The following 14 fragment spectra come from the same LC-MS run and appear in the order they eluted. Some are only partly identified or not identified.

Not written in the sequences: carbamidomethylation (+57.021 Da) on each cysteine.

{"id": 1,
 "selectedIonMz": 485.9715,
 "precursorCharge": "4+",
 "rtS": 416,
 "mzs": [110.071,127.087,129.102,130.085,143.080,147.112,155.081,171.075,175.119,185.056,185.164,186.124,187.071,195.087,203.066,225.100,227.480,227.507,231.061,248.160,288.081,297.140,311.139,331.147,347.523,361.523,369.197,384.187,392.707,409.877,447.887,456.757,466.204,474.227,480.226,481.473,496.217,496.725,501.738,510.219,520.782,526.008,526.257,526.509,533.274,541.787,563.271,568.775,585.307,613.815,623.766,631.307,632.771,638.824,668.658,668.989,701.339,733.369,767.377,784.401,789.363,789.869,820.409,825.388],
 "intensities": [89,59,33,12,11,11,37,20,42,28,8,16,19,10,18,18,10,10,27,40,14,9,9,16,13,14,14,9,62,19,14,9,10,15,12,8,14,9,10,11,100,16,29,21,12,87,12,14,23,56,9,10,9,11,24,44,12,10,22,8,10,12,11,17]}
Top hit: HSTASHSSSHTSGIEADTK picked at isotope +1 (almost certain, 99%)
Mods: none; Formula: C77H122N26O33; Bond coverage: 10 of 18; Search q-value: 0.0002
Ion assignments: imm(H) (110.07), y2 (248.16), y1-H2O (129.10), b2 (225.10), y1-NH3 (130.09), y5 (563.27), b16^2 isotope (789.87), y8 (820.41), y1 (147.11), b10^2 (510.22), b16^2 (789.36), y7 (733.37), b5-H2O (466.20), b6^2 (311.14), b13-H2O^2 (623.77), b13^2 (632.77), precursor-NH3^4 (481.47)

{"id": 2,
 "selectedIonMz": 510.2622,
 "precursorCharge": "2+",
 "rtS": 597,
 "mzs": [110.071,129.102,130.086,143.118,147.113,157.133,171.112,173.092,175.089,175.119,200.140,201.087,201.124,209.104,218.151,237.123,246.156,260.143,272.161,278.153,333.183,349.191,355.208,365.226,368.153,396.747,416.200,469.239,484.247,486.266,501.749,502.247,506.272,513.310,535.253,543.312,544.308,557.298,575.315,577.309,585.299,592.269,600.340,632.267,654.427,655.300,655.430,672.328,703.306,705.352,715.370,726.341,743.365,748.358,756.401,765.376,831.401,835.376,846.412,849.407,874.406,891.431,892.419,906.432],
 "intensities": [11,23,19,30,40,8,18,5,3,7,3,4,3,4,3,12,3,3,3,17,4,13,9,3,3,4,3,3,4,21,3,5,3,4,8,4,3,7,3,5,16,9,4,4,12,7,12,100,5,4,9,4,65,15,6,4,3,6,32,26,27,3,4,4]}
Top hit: ISNIGSN(+0.98)SAR (highly likely, 85%)
Mods: deamidation on N7; Formula: C40H70N14O17; Bond coverage: 8 of 9; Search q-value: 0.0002
Ion assignments: y6 (592.27), y5 (535.25), y1 (175.12), y7 (705.35), y9 (906.43), y3 (333.18), precursor-NH3^2 (501.75), b2 (201.12), y2 (246.16)

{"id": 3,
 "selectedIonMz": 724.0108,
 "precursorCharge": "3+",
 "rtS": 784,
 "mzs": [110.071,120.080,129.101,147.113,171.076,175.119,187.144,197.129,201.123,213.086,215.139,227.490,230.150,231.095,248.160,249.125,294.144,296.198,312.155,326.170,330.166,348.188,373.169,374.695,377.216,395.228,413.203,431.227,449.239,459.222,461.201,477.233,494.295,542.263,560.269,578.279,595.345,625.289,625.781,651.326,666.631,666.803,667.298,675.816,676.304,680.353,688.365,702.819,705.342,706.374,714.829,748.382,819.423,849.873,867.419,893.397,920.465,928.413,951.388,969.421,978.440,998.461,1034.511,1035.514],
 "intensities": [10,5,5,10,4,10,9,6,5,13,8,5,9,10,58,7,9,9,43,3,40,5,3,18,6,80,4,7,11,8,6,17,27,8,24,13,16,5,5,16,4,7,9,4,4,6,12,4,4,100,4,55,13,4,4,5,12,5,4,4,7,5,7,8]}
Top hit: LTVASHEEMHN(+0.98)TAPPGQGHR (more likely than not, 70%); or LTVASHEEMHNTAPPGQGHR picked at isotope +1 (less likely, 15%)
The extra dalton could be deamidation or an isotope peak.
Ion assignments (top candidate): y7 (748.38), y7^2 (374.70), y6 (651.33), y8 (819.42), y9 (920.47), y1 (175.12), imm(H) (110.07), a2 (187.14), b3-H2O (296.20), b12-H2O^2 (667.30), b2 (215.14), y18^2 (978.44), b2-H2O (197.13), b9 (998.46), b11^2 (625.78), y16^2 (893.40), b12^2 (676.30), y15^2 (849.87), b8 (867.42), b13-H2O^2 (702.82), y6^2 (326.17)

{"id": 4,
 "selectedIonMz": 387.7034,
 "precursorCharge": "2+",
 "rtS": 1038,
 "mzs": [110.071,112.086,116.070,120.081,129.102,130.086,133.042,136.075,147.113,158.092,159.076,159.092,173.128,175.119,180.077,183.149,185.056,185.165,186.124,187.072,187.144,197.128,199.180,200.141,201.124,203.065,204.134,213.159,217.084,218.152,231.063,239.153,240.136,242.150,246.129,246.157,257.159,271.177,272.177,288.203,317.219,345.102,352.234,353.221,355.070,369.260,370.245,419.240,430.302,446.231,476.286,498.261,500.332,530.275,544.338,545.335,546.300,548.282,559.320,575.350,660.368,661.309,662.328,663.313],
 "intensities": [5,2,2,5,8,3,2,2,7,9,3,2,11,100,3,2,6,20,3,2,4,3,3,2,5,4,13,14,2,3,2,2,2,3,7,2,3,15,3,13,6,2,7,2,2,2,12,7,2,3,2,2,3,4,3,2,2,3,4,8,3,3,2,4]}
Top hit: DN(+0.98)NLLGK (more likely than not, 70%); or DNN(+0.98)LLGK (less likely, 10%)
Localization is not certain.
Ion assignments (top candidate): y2 (204.13), y1-H2O (129.10), y1 (147.11), y3 (317.22), a2 (203.07), y1-NH3 (130.09), y2-H2O (186.12), y5 (544.34), b2 (231.06), y4 (430.30), b3 (345.10)

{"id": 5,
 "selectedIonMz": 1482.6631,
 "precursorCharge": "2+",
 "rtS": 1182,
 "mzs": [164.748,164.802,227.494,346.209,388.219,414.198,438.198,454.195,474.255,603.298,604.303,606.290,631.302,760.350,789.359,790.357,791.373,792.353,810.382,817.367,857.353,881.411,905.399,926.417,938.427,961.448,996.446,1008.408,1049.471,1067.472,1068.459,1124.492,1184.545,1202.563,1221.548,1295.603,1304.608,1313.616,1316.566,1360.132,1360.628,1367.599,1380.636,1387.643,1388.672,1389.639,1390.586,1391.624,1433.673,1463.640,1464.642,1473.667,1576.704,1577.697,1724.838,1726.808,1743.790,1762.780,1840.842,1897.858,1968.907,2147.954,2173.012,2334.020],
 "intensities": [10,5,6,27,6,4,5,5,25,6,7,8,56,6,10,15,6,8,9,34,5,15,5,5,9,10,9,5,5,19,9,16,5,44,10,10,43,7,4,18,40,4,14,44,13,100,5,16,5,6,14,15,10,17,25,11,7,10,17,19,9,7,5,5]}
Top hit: GEP(+15.99)GPP(+15.99)GPAGFAGP(+15.99)P(+15.99)GADGQP(+15.99)GAKGEP(+15.99)GDAGAK (less likely, 35%)
Ion assignments: y31^2 (1389.64), y7 (631.30), y29^2 (1304.61), y9 (817.37), y4 (346.21), y21 (1897.86), b12 (1067.47), y20 (1840.84), b13 (1124.49), precursor-H2O^2 (1473.67), y31-H2O^2 (1380.64), y29-H2O^2 (1295.60), b11 (996.45), y22 (1968.91), b9 (792.35), b24 (2147.95), y8 (760.35), b26 (2334.02), int(P(+15.99)GPP(+15.99)G) (438.20), y24 (2173.01), b5 (454.20), b12-H2O (1049.47)

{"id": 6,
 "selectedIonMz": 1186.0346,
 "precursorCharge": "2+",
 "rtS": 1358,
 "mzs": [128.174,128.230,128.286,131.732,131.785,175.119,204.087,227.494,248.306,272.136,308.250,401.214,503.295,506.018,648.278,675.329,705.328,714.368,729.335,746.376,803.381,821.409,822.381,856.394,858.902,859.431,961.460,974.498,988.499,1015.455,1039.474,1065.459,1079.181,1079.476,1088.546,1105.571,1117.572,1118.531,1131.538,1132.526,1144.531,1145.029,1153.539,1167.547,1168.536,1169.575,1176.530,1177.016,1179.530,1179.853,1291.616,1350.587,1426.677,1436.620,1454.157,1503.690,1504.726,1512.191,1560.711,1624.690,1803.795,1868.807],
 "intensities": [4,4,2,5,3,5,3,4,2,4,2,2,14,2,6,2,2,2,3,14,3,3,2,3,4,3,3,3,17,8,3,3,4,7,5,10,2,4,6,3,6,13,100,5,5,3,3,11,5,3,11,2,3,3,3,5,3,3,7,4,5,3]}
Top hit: NNYATM(+15.99)RPDSTEIDQDTINR picked at isotope +1 (highly likely, 85%)
Mods: oxidation on M6; Formula: C95H152N30O39S; Bond coverage: 6 of 19; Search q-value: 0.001
Ion assignments: precursor-CH4SO^2 (1153.54), y6 (746.38), y4 (503.30), precursor-NH3^2 (1177.02), y11 (1291.62), b9-CH4SO (1015.46), b9 (1079.48), y13 (1503.69), y1 (175.12), b14 (1624.69), y2-NH3 (272.14), y8 (974.50), y14-H2O^2 (821.41), precursor-H2O^2 (1176.53), b7-CH4SO (803.38)

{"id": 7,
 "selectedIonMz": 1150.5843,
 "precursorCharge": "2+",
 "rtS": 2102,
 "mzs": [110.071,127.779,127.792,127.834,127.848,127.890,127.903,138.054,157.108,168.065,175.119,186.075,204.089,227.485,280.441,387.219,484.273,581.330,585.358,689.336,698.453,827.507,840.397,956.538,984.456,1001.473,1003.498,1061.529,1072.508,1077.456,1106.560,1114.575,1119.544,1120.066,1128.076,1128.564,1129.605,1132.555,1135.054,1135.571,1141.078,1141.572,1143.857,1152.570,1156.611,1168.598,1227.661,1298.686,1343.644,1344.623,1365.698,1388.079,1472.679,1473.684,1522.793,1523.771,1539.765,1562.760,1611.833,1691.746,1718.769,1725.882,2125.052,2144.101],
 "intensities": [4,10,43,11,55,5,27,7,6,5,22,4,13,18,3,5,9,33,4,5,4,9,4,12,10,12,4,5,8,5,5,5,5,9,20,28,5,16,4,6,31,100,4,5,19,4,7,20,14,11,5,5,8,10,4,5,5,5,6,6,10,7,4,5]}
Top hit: RLTTIIEEAEAAPSQGGGASGQR picked at isotope +1 (highly likely, 90%)
Mods: none; Formula: C94H159N31O36; Bond coverage: 8 of 22; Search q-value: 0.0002
Ion assignments: precursor-NH3^2 (1141.57), precursor-H2O^2 (1141.08), y1 (175.12), b12 (1298.69), b10 (1156.61), y15 (1343.64), y11 (1001.47), b8 (956.54), y11-NH3 (984.46), y16 isotope (1473.68), b7 (827.51), y16 (1472.68), y12 (1072.51), b11 (1227.66), y1-H2O (157.11), y8 (689.34), b22 (2125.05), b6 (698.45)

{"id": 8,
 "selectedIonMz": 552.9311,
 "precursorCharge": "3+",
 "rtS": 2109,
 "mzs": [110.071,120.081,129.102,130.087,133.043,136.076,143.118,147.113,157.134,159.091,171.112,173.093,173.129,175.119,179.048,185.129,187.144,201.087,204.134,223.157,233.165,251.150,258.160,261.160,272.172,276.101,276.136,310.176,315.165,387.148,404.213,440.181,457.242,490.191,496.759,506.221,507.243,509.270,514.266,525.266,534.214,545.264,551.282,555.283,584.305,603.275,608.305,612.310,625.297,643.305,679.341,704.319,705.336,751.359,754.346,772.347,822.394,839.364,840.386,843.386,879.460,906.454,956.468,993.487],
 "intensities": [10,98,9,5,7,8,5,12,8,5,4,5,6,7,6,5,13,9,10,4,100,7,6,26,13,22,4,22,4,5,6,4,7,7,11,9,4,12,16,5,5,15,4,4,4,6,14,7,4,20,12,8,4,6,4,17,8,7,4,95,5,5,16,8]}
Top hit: TIKDDMLCAGFAEGK picked at isotope +1 (almost certain, 99%)
Mods: only the fixed ones; Formula: C70H114N18O24S2; Bond coverage: 7 of 14; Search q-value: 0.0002
Ion assignments: imm(F) (120.08), y6 (608.31), a2 (187.14), y7 (679.34), y1 (147.11), y2 (204.13), y1-H2O (129.10), imm(C(cam)) (133.04), y8 (839.36), y4 (404.21), y1-NH3 (130.09), y3-H2O (315.17), int(AGF) (276.14), y5 (551.28)

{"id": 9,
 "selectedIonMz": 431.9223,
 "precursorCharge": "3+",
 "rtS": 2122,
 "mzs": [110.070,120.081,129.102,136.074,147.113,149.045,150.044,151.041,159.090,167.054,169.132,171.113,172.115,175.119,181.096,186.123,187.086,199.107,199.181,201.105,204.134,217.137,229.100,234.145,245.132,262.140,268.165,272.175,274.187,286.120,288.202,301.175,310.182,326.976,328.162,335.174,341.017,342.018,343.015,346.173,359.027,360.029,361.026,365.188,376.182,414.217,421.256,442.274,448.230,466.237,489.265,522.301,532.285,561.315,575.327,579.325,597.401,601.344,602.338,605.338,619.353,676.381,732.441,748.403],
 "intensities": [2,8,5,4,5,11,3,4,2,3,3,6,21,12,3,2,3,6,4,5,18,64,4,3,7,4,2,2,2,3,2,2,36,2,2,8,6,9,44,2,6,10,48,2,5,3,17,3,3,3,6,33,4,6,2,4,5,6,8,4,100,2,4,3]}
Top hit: NLHTLILINN(+0.98)K (highly likely, 85%)
Mods: deamidation on N10; Formula: C58H100N16O17; Bond coverage: 7 of 10; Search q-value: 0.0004
Ion assignments: y4^2 (245.13), b5-H2O (561.32), y4 (489.27), y1 (147.11), y3 (376.18), y1-H2O (129.10), b5 (579.33), y2 (262.14), b4 (466.24), b4-H2O (448.23), imm(H) (110.07), b3 (365.19)

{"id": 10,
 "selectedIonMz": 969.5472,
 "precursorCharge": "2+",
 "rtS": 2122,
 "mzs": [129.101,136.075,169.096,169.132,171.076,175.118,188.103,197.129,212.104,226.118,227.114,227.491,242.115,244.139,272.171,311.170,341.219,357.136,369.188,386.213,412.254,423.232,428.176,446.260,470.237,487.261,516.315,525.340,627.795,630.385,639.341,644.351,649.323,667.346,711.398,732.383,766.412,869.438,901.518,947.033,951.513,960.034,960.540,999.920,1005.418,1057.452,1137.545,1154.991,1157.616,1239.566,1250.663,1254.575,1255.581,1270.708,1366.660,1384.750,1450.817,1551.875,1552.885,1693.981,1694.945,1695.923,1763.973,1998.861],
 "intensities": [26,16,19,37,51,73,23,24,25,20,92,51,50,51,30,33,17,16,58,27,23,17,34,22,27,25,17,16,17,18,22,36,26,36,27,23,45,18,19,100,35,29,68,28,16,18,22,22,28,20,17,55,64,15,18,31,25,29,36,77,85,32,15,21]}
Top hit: SRPVINIQQTITVTPNR picked at isotope +1 (highly likely, 95%); or SRPVIN(+0.98)IQQTITVTPNR (less likely, 5%)
The extra dalton could be deamidation or an isotope peak.
Mods: none; Formula: C83H145N27O26; Bond coverage: 7 of 16; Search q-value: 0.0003
Ion assignments (top candidate): b2-NH3 (227.11), y1 (175.12), precursor-NH3^2 (960.54), y3-NH3 (369.19), b2 (244.14), b14 isotope (1552.89), y12 (1384.75), precursor-H2O^2 (960.03), b14 (1551.88), y10 (1157.62), y3 (386.21), y4-NH3 (470.24), y4 (487.26), int(INI) (341.22), b4-NH3 (423.23), y11 (1270.71)

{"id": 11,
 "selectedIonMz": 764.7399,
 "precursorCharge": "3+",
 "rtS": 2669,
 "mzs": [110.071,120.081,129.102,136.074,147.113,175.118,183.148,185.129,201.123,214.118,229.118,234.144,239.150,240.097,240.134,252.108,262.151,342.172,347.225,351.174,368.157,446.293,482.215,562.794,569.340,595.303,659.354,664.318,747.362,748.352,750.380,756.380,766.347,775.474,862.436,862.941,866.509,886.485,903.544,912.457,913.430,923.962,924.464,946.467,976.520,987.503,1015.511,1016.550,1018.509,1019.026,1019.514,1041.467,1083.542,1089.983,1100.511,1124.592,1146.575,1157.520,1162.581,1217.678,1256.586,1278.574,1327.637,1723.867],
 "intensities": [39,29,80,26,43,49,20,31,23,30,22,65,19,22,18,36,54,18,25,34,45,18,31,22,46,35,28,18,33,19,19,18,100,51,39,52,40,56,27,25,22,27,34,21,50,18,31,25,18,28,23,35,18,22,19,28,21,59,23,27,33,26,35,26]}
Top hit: KQNVVPTVVAVGSDVDTDVLSK with a sodium ion in place of a proton (+21.982 Da) (unlocalised) (about even, 40%)
Ion assignments: y1-H2O (129.10), y2 (234.14), y11 (1157.52), y17^2 isotope (862.94), b5 (569.34), y1 (147.11), b8 (866.51), y17^2 (862.44), y13 (1327.64), b18^2 isotope (924.46), y12 (1256.59), b2-H2O^2 (120.08), b18^2 (923.96), y17 (1723.87), y3 (347.23), b2-H2O (239.15), y10 (1100.51), b2-NH3 (240.13), y13^2 (664.32), y4 (446.29)

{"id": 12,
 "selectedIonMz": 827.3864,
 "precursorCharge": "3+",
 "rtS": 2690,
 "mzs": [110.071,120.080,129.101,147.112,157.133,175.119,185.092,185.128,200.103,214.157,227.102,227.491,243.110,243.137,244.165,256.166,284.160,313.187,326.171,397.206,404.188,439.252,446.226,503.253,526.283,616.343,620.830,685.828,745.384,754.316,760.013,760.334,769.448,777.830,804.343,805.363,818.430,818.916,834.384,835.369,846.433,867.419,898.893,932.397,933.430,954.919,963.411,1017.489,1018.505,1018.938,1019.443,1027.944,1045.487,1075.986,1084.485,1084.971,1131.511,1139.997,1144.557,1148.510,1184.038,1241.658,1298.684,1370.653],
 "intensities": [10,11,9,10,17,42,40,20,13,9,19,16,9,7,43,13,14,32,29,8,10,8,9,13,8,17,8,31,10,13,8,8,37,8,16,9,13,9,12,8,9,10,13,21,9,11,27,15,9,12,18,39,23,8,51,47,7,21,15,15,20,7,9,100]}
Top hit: IAQLEEELEEEQGNTELVNDR with a sodium ion in place of a proton (+21.982 Da); the site is not settled (highly likely, 90%)
Ion assignments: y18^2 (1084.49), y1 (175.12), y17^2 (1027.94), b3 (313.19), y16^2 (963.41), y19-NH3^2 (1140.00), b2 (185.13), y20^2 (1184.04), y17-NH3^2 (1019.44), a2 (157.13), y5 (616.34), y19^2 (1148.51), y9 (1017.49), y15^2 (898.89), y4 (503.25), y14^2 (834.38), y17-H2O^2 (1018.94), y16-NH3^2 (954.92), y6 (745.38), y3 (404.19), y7 (846.43), y13^2 (777.83), y18-NH3^2 (1075.99)

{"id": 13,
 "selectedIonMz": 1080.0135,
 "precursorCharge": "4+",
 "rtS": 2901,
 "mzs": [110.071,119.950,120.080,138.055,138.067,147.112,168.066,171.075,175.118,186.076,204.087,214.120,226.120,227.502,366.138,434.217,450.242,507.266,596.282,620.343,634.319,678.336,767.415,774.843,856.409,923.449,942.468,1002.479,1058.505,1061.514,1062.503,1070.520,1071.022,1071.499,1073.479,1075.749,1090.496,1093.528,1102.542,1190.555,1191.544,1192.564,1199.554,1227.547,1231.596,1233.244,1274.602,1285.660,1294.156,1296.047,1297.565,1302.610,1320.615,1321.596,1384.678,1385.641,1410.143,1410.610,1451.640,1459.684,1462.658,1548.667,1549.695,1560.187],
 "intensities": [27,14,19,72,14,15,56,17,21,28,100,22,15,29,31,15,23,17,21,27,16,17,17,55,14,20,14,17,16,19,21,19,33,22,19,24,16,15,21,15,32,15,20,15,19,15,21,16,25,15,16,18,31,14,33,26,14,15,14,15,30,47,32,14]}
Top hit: VNVHGIFSVSSASLVEVHKFEENEEPMETDQNAKEEEK picked at isotope +1 (more likely than not, 80%); or VNVHGIFSVSSASLVEVHKFEEN(+0.98)EEPMETDQNAKEEEK (less likely, 10%)
The extra dalton could be deamidation or an isotope peak.
Ion assignments (top candidate): y13^2 (774.84), y13 (1548.67), b25^2 (1384.68), y10 (1191.54), y11 (1320.62), imm(H) (110.07), b6 (620.34), b4 (450.24), b2 (214.12), y10^2 (596.28), b25^3 (923.45), imm(F) (120.08), y9-NH3 (1073.48), b7 (767.42), b5 (507.27), b13 (1285.66), y9 (1090.50), b13-H2O^2 (634.32), y21^2 (1296.05), y20^2 (1227.55), y1 (147.11), y23^2 (1410.14), y12 (1451.64)

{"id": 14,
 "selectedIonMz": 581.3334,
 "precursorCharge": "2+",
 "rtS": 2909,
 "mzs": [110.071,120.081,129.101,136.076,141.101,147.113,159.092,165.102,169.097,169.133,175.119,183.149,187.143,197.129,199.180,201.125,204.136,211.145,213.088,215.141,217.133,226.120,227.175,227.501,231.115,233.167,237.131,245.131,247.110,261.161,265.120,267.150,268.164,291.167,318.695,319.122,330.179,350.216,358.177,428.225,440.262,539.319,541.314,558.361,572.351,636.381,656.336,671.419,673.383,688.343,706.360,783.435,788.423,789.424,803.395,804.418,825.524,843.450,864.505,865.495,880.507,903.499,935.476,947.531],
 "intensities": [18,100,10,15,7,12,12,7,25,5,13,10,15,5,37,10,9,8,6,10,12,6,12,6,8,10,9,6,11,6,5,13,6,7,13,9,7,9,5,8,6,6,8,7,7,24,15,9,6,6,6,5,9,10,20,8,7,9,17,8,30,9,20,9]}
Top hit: LLFN(+0.98)DVQALK (more likely than not, 65%); or LTFEVVNLAR (less likely, 5%)
More than one sequence is compatible with the scan.
Ion assignments (top candidate): imm(F) (120.08), a2 (199.18), y8 (935.48), y1 (147.11), b2 (227.18), y1-H2O (129.10), y7 isotope (789.42), y7 (788.42), y5 (558.36), y6 (673.38)

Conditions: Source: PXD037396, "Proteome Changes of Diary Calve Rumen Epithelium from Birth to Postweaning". The sample originates from Bos taurus. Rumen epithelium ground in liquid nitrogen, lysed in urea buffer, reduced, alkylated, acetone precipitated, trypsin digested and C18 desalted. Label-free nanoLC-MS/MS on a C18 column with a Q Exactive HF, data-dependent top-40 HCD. Digestion: trypsin. The spectra come from Q Exactive HF, and fragmentation was by HCD.